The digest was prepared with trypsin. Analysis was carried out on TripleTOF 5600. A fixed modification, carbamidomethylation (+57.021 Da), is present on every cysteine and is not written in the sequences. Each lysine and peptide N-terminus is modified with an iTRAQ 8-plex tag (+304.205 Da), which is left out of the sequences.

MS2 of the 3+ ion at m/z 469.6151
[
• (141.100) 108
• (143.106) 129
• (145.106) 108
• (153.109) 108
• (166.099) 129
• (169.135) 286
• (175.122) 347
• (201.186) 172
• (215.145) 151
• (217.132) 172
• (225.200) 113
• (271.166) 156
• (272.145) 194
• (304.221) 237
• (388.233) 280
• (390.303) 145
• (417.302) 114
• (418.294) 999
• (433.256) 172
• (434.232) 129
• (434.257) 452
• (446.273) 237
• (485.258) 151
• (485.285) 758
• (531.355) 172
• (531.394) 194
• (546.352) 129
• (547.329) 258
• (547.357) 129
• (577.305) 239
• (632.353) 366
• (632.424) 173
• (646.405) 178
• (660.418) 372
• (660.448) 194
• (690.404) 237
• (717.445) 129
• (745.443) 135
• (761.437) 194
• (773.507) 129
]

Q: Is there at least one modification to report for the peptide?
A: Nope.

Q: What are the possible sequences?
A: ELVALMSAIR 0.99

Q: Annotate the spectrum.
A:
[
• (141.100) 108 n/a
• (143.106) 129 n/a
• (145.106) 108 n/a
• (153.109) 108 n/a
• (166.099) 129 n/a
• (169.135) 286 n/a
• (175.122) 347 y1
• (201.186) 172 n/a
• (215.145) 151 n/a
• (217.132) 172 n/a
• (225.200) 113 n/a
• (271.166) 156 n/a
• (272.145) 194 n/a
• (304.221) 237 n/a
• (388.233) 280 n/a
• (390.303) 145 n/a
• (417.302) 114 n/a
• (418.294) 999 n/a
• (433.256) 172 n/a
• (434.232) 129 n/a
• (434.257) 452 b1
• (446.273) 237 y4
• (485.258) 151 n/a
• (485.285) 758 n/a
• (531.355) 172 n/a
• (531.394) 194 n/a
• (546.352) 129 n/a
• (547.329) 258 b2
• (547.357) 129 n/a
• (577.305) 239 y5
• (632.353) 366 n/a
• (632.424) 173 n/a
• (646.405) 178 b3
• (660.418) 372 n/a
• (660.448) 194 n/a
• (690.404) 237 y6
• (717.445) 129 b4
• (745.443) 135 n/a
• (761.437) 194 y7
• (773.507) 129 n/a
]
Another precursor seems to contribute: LLELFPVNR (3+), giving 388.233 = y3; 485.285 = y4; 632.353 = y5; 773.507 = b4